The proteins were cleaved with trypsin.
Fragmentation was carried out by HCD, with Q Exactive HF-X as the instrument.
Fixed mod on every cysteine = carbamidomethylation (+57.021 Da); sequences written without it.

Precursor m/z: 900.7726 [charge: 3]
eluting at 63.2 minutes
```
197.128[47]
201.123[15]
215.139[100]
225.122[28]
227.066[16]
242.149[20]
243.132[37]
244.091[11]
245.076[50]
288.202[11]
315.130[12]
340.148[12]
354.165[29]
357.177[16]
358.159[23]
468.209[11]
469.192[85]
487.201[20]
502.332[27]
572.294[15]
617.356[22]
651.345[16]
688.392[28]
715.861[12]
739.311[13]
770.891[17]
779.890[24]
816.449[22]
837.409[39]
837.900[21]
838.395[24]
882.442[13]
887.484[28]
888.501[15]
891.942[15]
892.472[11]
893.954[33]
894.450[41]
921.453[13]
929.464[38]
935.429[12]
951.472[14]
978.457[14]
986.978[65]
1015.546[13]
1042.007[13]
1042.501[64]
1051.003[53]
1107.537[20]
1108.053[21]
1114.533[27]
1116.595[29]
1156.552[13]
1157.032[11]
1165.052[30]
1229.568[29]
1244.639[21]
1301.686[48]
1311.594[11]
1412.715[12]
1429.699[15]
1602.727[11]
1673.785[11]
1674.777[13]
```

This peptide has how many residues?
Residues: 25.

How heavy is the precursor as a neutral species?
Take the m/z, subtract 1.00728, multiply what remains by 3, and you get 2699.296 Da.

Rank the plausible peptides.
ELEDLQDALDEQGGATQAQADLNKK
Certainty: 0.99

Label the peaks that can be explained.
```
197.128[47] [n/a]
201.123[15] [n/a]
215.139[100] [a2]
225.122[28] [b2-H2O]
227.066[16] [ED-H2O internal]
242.149[20] [LQ internal]
243.132[37] [b2]
244.091[11] [QD internal]
245.076[50] [ED internal]
288.202[11] [n/a]
315.130[12] [QDA internal]
340.148[12] [LED-H2O internal]
354.165[29] [b3-H2O]
357.177[16] [n/a]
358.159[23] [LED internal]
468.209[11] [n/a]
469.192[85] [b4-H2O]
487.201[20] [b4]
502.332[27] [y4]
572.294[15] [n/a]
617.356[22] [y5]
651.345[16] [y13++]
688.392[28] [y6]
715.861[12] [n/a]
739.311[13] [n/a]
770.891[17] [y15-H2O++]
779.890[24] [y15++]
816.449[22] [y7]
837.409[39] [y16++]
837.900[21] [n/a]
838.395[24] [n/a]
882.442[13] [n/a]
887.484[28] [y8]
888.501[15] [n/a]
891.942[15] [n/a]
892.472[11] [n/a]
893.954[33] [y17++]
894.450[41] [y17++ isotope]
921.453[13] [n/a]
929.464[38] [y18++]
935.429[12] [n/a]
951.472[14] [n/a]
978.457[14] [y19-NH3++]
986.978[65] [y19++]
1015.546[13] [y9]
1042.007[13] [y20-H2O++]
1042.501[64] [y20-NH3++]
1051.003[53] [y20++]
1107.537[20] [y21++]
1108.053[21] [n/a]
1114.533[27] [n/a]
1116.595[29] [y10]
1156.552[13] [y22-NH3++]
1157.032[11] [n/a]
1165.052[30] [y22++]
1229.568[29] [y23++]
1244.639[21] [y12]
1301.686[48] [y13]
1311.594[11] [n/a]
1412.715[12] [y14-NH3]
1429.699[15] [n/a]
1602.727[11] [n/a]
1673.785[11] [y16]
1674.777[13] [y16 isotope]
```